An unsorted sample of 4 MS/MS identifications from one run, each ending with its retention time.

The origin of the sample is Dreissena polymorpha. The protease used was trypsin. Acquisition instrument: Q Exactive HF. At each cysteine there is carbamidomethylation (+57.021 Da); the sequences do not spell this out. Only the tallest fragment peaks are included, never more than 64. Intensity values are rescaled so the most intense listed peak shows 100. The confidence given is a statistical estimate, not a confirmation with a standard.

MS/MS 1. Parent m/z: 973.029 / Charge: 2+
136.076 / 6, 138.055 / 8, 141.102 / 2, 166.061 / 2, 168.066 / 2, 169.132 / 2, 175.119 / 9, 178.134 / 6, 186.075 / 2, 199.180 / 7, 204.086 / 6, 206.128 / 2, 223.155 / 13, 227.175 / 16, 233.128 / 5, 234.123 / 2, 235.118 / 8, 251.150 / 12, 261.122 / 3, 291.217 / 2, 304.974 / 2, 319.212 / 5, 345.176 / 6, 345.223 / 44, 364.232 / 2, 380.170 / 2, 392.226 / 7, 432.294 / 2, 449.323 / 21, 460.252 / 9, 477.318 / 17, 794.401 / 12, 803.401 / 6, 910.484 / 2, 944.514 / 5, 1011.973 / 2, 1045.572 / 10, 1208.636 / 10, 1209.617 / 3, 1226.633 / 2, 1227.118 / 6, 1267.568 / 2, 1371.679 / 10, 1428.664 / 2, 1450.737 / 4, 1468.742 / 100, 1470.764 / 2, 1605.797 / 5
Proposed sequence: IILHPYYTGLSNIN[Deamidated]GIR
Match probability: 99%
Assignments: 175.119 = y1, 345.223 = y3, 460.252 = y4, 944.514 = y9, 1045.572 = y10, 1208.636 = y11, 1371.679 = y12, 1468.742 = y13, 1605.797 = y14, 803.401 = y14^2, 227.175 = b2, 477.318 = b4, 1450.737 = y13-H2O, 794.401 = y14-H2O^2, 199.180 = a2, 449.323 = a4, 223.155 = int LH-CO, 233.128 = int PY-CO, 235.118 = int HP, 251.150 = int LH, 261.122 = int PY, 364.232 = int ILH, 136.076 = Y immonium
Recorded at 66.0 min

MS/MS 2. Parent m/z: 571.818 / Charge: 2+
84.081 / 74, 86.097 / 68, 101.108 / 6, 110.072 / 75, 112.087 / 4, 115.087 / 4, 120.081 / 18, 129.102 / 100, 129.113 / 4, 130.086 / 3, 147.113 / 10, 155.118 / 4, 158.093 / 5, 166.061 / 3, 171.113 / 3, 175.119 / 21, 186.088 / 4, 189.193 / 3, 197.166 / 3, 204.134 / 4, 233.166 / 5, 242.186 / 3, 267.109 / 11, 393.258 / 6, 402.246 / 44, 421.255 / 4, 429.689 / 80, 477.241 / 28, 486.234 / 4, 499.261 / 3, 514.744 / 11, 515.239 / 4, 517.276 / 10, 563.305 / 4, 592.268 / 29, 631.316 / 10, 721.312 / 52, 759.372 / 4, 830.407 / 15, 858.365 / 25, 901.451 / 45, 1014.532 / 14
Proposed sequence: KLAAQNN[Deamidated]GIGR
Match probability: 98%
Assignments: 175.119 = y1, 402.246 = y4, 517.276 = y5, 631.316 = y6, 759.372 = y7, 830.407 = y8, 901.451 = y9, 1014.532 = y10, 242.186 = b2, 158.093 = y1-NH3, 499.261 = y10-NH3^2, 101.108 = a1, 563.305 = parent-NH3^2, 84.081 = K-NH3 immonium, 86.097 = L/I immonium, 112.087 = R-NH3 immonium, 129.113 = R immonium
Recorded at 18.6 min

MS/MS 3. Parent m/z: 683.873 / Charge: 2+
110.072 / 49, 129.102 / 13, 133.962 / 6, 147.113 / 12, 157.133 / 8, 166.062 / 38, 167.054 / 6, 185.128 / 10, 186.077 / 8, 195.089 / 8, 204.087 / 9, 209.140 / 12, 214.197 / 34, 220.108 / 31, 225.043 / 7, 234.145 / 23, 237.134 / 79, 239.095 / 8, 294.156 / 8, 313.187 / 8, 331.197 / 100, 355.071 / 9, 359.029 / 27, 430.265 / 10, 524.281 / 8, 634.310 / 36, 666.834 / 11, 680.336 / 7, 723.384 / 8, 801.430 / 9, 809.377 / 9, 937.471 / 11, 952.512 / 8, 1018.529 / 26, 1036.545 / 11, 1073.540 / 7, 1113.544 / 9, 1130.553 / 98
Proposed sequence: LAETHQEKVPSK
Match probability: 99%
Assignments: 147.113 = y1, 234.145 = y2, 331.197 = y3, 430.265 = y4, 952.512 = y8, 185.128 = b2, 680.336 = b6, 809.377 = b7, 937.471 = b8, 1036.545 = b9, 129.102 = y1-H2O, 313.187 = y3-H2O, 1018.529 = b9-H2O, 157.133 = a2, 110.072 = H immonium
Recorded at 12.5 min

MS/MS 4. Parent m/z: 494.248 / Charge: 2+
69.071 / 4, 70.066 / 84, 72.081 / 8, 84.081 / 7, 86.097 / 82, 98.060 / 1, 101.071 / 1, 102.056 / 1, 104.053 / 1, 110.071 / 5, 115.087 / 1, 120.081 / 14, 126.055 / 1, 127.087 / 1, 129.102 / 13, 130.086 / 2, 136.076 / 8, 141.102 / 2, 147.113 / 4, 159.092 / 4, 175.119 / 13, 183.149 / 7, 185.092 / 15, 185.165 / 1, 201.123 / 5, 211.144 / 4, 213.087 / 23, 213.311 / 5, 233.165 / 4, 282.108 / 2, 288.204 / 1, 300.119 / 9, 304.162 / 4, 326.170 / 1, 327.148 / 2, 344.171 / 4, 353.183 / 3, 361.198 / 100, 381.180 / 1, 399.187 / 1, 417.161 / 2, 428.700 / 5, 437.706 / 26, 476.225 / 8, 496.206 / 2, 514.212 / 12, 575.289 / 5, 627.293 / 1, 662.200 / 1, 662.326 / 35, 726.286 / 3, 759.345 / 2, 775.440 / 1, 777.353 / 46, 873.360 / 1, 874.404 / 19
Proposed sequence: IPDSVDWR
Match probability: 98%
Assignments: 175.119 = y1, 361.198 = y2, 476.225 = y3, 575.289 = y4, 662.326 = y5, 777.353 = y6, 874.404 = y7, 437.706 = y7^2, 211.144 = b2, 326.170 = b3, 627.293 = b6, 344.171 = y2-NH3, 759.345 = y6-H2O, 428.700 = y7-H2O^2, 183.149 = a2, 185.092 = int PD-CO, 213.087 = int PD, 282.108 = int PDS-H2O, 300.119 = int PDS, 399.187 = int PDSV, 417.161 = int DSVD, 514.212 = int PDSVD, 70.066 = P immonium, 72.081 = V immonium, 86.097 = L/I immonium, 159.092 = W immonium
Recorded at 49.6 min